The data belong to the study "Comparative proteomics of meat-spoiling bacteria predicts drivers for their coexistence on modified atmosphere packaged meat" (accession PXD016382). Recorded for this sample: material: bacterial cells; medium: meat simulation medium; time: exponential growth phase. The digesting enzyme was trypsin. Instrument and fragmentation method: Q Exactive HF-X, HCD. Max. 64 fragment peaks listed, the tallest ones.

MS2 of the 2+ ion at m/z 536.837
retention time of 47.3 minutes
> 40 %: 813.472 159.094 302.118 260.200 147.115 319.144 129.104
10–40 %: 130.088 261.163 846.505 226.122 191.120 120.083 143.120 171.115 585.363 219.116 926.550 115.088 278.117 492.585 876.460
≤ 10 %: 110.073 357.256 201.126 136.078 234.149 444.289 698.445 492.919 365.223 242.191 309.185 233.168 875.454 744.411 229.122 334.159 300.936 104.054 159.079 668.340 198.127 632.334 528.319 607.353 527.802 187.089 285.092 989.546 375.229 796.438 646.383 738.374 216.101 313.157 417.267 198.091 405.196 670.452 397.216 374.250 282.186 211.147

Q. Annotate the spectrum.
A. 147.115 -> y1 +K, 260.200 -> y2 +I, 375.229 -> y3 +D, 417.267 -> b3 +RIF, 585.363 -> b5 +PA, 698.445 -> b6 +I, 813.472 -> b7 +D, 926.550 -> b8 +I, 129.104 -> y1-H2O, 130.088 -> y1-NH3, 242.191 -> y2-H2O, 796.438 -> b7-NH3, 670.452 -> a6, 528.319 -> precursor-NH3++, 282.186 -> internal PAI, 397.216 -> internal PAID, 120.083 -> imm(F)

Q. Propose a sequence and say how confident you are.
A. RIFPAIDIK - high, 90%
Likely co-fragmented peptide: LGTGGTMIMHYSPLK (3+), giving 171.115 -> b2, 357.256 -> y3, 444.289 -> y4, 607.353 -> y5, 744.411 -> y6, 875.454 -> y7